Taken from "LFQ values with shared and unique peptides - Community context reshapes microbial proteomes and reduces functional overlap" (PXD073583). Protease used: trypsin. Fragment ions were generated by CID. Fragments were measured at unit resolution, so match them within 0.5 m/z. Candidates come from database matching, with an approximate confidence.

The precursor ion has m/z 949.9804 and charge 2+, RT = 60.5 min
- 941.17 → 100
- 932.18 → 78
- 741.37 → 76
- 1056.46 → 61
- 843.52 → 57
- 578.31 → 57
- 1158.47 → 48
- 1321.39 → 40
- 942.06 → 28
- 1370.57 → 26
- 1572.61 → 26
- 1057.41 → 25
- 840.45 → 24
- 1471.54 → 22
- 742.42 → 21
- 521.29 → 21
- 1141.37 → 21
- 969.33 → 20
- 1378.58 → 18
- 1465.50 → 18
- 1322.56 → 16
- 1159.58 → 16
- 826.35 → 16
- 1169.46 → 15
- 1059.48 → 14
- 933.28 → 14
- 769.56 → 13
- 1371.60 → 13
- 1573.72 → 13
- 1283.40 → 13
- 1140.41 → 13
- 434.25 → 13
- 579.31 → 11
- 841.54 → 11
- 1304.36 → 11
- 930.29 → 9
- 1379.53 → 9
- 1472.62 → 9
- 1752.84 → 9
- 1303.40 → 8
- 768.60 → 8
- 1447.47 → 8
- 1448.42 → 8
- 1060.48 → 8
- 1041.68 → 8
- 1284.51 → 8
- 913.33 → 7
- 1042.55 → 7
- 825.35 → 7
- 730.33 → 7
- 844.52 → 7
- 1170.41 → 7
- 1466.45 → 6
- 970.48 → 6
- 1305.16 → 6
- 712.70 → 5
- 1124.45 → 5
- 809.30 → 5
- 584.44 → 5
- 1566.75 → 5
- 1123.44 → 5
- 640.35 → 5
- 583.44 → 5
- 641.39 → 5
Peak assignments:
m/z 434.25: y3 +TWK
m/z 521.29: y4 +S
m/z 578.31: y5 +G
m/z 741.37: y6 +Y
m/z 840.45: y7 +V
m/z 969.33: y8 +E
m/z 1056.46: y9 +S
m/z 1169.46: y10 +L
m/z 1283.40: y11 +N
m/z 1370.57: y12 +S
m/z 1471.54: y13 +T
m/z 1572.61: y14 +T
m/z 730.33: b7
m/z 930.29: b9 +LS
m/z 1059.48: b10 +E
m/z 1158.47: b11 +V
m/z 1321.39: b12 +Y
m/z 1378.58: b13 +G
m/z 1465.50: b14 +S
m/z 1566.75: b15 +T
m/z 1752.84: b16 +W
m/z 825.35: b8-H2O
m/z 826.35: b8-NH3
m/z 913.33: b9-NH3
m/z 1140.41: b11-H2O
m/z 1141.37: b11-NH3
m/z 1447.47: b14-H2O
m/z 843.52: b8 or y15++
m/z 941.17: parent-H2O++
m/z 579.31: y5 M+1
m/z 742.42: y6 M+1
m/z 841.54: y7 M+1
m/z 970.48: y8 M+1
m/z 1057.41: y9 M+1
m/z 1060.48: b10 M+1
m/z 1159.58: b11 M+1
m/z 1170.41: y10 M+1
m/z 1284.51: y11 M+1
m/z 1322.56: b12 M+1
m/z 1371.60: y12 M+1
m/z 1379.53: b13 M+1
m/z 1448.42: b14-H2O M+1
m/z 1466.45: b14 M+1
m/z 1472.62: y13 M+1
m/z 1573.72: y14 M+1
Best hit: VNITTSNLSEVYGSTWK, 0.99
Elemental formula: C84H131N21O29 | Theoretical neutral mass: 1897.9422 Da | Mass error: +2.2 ppm | Matched intensity: 81% | Cleavages seen: 14 of 16 | Organism: Butyrivibrio fibrisolvens | Precursor neutral mass: 1897.946 Da | Residues whose order the peaks leave open: V1-I3